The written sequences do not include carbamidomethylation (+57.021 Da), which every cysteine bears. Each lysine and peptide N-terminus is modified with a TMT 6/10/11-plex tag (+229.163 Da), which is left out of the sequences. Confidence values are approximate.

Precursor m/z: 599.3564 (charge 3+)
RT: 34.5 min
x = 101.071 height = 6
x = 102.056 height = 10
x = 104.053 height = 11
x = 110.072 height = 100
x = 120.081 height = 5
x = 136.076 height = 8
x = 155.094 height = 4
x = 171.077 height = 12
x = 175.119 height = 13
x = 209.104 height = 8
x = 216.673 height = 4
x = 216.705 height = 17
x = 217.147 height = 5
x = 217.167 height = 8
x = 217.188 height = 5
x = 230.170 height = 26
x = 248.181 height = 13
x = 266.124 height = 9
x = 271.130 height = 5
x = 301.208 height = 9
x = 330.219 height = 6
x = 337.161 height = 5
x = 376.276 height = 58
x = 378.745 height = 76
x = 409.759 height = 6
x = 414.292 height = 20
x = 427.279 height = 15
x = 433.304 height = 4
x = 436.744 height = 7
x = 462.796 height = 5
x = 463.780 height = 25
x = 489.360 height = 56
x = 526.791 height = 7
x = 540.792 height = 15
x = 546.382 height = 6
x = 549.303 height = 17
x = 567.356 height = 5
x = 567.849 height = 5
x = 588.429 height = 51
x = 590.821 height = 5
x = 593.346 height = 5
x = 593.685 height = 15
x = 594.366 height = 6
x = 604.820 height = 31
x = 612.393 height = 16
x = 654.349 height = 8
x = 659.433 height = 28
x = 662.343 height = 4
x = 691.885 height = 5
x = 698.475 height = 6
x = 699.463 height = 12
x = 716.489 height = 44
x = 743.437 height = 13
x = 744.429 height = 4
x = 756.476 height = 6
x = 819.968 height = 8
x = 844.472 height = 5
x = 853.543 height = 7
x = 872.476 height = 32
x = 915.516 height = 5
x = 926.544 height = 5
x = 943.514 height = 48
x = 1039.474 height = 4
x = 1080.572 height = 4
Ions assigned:
376.276: y1
489.360: y2
588.429: y3
716.489: y4
853.543: y5
427.279: y5^2
462.796: y6^2
691.885: y10^2
301.208: b1
414.292: b2
612.393: b4
743.437: b5
872.476: b6
943.514: b7
1080.572: b8
540.792: b8^2
604.820: b9^2
654.349: b10^2
698.475: y4-H2O
699.463: y4-NH3
915.516: a7
593.685: precursor-NH3^3
209.104: internal-AH
266.124: internal-HQ
337.161: internal-AHQ
101.071: imm(Q)
102.056: imm(E)
104.053: imm(M)
110.072: imm(H)
230.170: cleaved tag
Hits:
1) ALPTMEAHQVIK [near certain, 99%]
Molecular formula: C75[13C]8H140N18[15N]2O21S
Precursor error: +2.3 ppm
Backbone bonds with an ion: 10 of 11
Source protein: RCR-type E3 ubiquitin transferase (Mycbp2, A0A8I6A2N3)
Residues: 3525-3536
Taxon: Rattus norvegicus
Neutral mass: 1795.047 Da

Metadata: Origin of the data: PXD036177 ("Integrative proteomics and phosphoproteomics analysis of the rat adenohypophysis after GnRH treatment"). The sample was sourced from Rattus norvegicus. Cleavage enzyme: trypsin. The instrument was Q Exactive HF, and the fragmentation method was HCD.